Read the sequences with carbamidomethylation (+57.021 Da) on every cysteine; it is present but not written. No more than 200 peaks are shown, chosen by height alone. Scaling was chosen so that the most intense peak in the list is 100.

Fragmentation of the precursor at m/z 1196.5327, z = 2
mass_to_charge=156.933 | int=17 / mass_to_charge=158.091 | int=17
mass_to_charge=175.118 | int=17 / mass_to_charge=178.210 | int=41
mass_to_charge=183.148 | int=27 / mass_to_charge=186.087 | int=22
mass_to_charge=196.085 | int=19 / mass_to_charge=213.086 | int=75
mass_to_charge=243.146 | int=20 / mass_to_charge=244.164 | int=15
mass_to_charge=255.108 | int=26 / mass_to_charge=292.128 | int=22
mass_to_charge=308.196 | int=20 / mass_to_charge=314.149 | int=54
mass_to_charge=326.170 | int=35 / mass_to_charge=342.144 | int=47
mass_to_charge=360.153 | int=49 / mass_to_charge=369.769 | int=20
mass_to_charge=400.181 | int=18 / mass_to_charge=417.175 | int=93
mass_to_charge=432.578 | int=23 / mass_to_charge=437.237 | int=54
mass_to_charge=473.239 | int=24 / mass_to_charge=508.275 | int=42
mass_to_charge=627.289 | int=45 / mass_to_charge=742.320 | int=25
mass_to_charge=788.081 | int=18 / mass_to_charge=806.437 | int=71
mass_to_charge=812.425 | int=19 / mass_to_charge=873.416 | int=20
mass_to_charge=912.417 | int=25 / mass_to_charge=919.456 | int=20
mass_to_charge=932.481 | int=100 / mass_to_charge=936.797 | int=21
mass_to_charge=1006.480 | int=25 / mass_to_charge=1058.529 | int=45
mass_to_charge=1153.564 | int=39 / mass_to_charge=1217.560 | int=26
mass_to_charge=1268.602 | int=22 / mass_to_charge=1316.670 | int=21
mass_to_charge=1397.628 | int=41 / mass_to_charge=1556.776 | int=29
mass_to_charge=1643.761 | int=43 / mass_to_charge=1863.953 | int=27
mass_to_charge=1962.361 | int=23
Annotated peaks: 158.091 a2, 175.118 y1, 186.087 b2, 255.108 b3-H2O, 342.144 b4-H2O, 360.153 b4, 627.289 y5, 742.320 y6, 912.417 y8, 919.456 y9-CH4SO, 1153.564 y11-CH4SO, 1217.560 y11, 1397.628 y13-CH4SO, 1643.761 y15-CH4SO
Top hit: NASSPDIFVEDFSAAVDFM(ox)GTR
Conf.: 90%
Lower-ranked matches: none in contention
PTMs: oxidation on M19
Molecular formula: C104H154N26O37S
Monoisotopic mass: 2391.0689 Da
Share of listed intensity explained: 29%
Cleavages seen: 7 of 21
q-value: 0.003
Species: Flavobacterium johnsoniae

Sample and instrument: The biological source of the sample is Flavobacterium johnsoniae UW101. The sample: strain: UW101; material: soluble fraction; extract: SDS-PAGE gel bands, trypsin digest. Proteins were digested with trypsin. Spectra were acquired on Orbitrap Fusion Lumos.